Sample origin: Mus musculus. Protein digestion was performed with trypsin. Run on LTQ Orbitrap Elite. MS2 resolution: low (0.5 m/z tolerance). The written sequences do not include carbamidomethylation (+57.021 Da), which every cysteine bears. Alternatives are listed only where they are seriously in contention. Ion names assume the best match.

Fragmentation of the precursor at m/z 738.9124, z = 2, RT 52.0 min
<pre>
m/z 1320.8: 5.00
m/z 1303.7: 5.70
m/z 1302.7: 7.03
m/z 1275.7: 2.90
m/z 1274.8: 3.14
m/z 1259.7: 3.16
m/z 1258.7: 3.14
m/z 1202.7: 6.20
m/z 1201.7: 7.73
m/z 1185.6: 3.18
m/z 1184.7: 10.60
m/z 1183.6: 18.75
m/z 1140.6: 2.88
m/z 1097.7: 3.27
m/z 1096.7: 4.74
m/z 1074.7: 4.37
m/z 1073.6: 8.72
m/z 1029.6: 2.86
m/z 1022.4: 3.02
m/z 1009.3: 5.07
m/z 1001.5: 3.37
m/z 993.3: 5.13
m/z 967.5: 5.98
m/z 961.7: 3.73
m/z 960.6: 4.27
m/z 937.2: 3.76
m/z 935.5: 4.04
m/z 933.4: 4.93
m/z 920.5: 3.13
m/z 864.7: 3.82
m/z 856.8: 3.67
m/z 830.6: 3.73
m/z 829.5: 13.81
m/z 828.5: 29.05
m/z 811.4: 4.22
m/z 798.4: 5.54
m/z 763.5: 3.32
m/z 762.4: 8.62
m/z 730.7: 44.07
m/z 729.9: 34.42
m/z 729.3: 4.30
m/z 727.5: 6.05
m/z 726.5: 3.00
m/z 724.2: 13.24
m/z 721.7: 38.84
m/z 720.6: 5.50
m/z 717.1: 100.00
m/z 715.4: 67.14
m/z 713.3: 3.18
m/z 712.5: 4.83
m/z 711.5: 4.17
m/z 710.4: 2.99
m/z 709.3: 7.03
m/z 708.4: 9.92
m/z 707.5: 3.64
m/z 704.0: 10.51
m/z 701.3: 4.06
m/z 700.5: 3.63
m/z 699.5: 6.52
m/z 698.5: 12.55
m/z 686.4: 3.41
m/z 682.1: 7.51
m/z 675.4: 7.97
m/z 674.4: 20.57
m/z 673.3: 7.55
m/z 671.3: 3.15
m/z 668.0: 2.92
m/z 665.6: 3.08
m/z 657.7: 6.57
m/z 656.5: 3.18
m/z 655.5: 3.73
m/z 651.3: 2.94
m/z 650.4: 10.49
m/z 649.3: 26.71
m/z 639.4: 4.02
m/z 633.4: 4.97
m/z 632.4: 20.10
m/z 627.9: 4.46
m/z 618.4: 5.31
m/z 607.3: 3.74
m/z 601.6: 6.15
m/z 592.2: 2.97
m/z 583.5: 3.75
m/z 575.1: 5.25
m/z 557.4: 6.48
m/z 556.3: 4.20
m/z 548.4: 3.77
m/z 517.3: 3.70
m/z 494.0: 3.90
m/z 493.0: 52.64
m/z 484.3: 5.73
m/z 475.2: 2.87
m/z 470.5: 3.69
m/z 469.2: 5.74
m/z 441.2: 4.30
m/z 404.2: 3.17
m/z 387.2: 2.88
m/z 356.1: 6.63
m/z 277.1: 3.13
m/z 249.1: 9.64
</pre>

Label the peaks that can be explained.
249.1 → a2
277.1 → b2
404.2 → y3
475.2 → b4-18
493.0 → y8^2
517.3 → y4
618.4 → y5
632.4 → b5-17
633.4 → b5-17 13C
649.3 → b5
650.4 → b5 13C
698.5 → y6-17
699.5 → y6-17 13C
715.4 → y6
729.9 → prec-18^2
730.7 → prec-17^2
762.4 → b6
763.5 → b6 13C
828.5 → y7
829.5 → y7 13C
960.6 → b8
1073.6 → b9
1074.7 → b9 13C
1096.7 → y9-17
1097.7 → y9-17 13C
1183.6 → b10-18 or y10-17
1201.7 → b10
1202.7 → b10 13C
1302.7 → b11
1303.7 → b11 13C

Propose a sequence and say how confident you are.
YLSERIPTLQTR
Chance of being right: 99%

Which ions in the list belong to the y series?
y3, y4, y5, y6, y7 and y8.

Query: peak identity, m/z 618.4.
The annotation at m/z 618.4 is y5, which stands for the last 5 residues (TLQTR), charge 1+.